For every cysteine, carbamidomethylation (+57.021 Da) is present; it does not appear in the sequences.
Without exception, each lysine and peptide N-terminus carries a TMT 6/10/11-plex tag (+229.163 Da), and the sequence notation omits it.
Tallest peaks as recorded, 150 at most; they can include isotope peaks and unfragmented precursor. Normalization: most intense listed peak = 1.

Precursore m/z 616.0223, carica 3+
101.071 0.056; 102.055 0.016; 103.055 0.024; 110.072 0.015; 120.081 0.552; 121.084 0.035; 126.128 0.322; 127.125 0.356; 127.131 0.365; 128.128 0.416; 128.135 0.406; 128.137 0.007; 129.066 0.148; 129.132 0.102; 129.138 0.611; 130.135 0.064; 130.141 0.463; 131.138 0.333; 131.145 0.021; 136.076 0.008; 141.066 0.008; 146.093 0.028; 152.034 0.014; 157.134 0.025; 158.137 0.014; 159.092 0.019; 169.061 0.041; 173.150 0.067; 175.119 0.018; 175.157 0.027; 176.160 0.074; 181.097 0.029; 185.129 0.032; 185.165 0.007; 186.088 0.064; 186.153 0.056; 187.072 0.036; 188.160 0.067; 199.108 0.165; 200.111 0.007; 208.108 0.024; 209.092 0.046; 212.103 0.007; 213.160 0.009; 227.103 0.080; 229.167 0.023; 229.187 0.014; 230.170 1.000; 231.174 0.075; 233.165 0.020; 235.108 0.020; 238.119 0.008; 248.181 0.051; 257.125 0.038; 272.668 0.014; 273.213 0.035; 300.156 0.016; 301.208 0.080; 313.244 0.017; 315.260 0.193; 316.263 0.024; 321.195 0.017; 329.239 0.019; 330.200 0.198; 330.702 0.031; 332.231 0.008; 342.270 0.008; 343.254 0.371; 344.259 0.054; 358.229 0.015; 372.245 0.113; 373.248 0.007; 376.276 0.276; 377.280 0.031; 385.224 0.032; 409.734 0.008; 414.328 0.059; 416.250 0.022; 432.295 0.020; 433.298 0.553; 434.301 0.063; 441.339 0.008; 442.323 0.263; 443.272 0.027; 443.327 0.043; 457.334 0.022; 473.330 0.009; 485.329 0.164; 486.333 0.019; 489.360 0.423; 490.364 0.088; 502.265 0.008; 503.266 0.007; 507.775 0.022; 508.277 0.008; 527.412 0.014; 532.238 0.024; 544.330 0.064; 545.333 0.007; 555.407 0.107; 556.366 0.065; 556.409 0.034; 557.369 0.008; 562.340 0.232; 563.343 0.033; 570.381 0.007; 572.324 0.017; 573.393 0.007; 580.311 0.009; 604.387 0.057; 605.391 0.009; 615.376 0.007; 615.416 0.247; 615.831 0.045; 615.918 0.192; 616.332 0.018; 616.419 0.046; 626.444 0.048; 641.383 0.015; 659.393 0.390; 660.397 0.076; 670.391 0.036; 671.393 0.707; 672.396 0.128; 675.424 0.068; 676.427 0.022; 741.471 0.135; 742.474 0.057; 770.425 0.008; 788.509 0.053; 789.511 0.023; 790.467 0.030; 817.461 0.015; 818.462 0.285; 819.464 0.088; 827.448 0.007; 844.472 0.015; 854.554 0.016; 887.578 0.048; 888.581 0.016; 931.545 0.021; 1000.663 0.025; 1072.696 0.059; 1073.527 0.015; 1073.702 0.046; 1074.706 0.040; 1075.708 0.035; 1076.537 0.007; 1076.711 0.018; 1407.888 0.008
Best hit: AAIADFIAGQPEGK - 99%
PTMs: only the fixed ones
Monoisotopic mass: 1845.0402 Da
Precursor mass error: +2.6 ppm
Intensity explained: 71%
Cleavages seen: 12 of 13
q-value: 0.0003
Precursor neutral mass: 1845.045 Da
Residues whose order the peaks leave open: G9-Q10
Peaks accounted for:
230.170  whole tag
671.393  b5
129.138  reporter
433.298  y2
120.081  immonium F
130.141  reporter
128.128  reporter
128.135  reporter
659.393  y4
127.131  reporter
127.125  reporter
131.138  reporter
126.128  reporter
818.462  b6
376.276  y1
562.340  y3
330.200  y4++
199.108  int. PE-CO
485.329  b3
129.066  int. AG
672.396  b5 isotope
372.245  b2
129.132  reporter
819.464  b6 isotope
227.103  int. PE
301.208  b1
660.397  y4 isotope
231.174  whole tag isotope
556.366  b4
130.135  reporter
544.330  y3-H2O
186.088  int. GQ
434.301  y2 isotope
101.071  immonium Q
209.092  int. PE-H2O
257.125  int. AGQ
187.072  int. AD
121.084  immonium F isotope
273.213  a1
563.343  y3 isotope
185.129  int. AI
385.224  y5-H2O++
330.702  y4++ isotope
377.280  y1 isotope
790.467  a6
157.134  int. AI-CO
457.334  a3
131.145  reporter
931.545  b7
486.333  b3 isotope
321.195  y4-H2O++
300.156  int. IAD
102.055  immonium E
844.472  y6
641.383  y4-H2O
272.668  y3-H2O++
770.425  y5-NH3
557.369  b4 isotope
373.248  b2 isotope
545.333  y3-H2O isotope
827.448  y6-NH3
128.137  reporter
200.111  int. PE-CO isotope
Likely interfering peptide: LVLADLK, 2+, precursor 615.42. Ions: b2 442.323, y2 489.360, b3 555.407, y3 604.387, b4 626.444, y4 675.424, b5 741.471, y5 788.509, b6 854.554, y6 887.578

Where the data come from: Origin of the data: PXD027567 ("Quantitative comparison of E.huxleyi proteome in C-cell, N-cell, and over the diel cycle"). The sample was prepared from Emiliania huxleyi. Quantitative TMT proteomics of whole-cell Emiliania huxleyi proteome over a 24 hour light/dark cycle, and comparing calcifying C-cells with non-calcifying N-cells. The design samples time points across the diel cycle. For digestion, trypsin was used. Spectra from Q Exactive HF, fragmentation method HCD.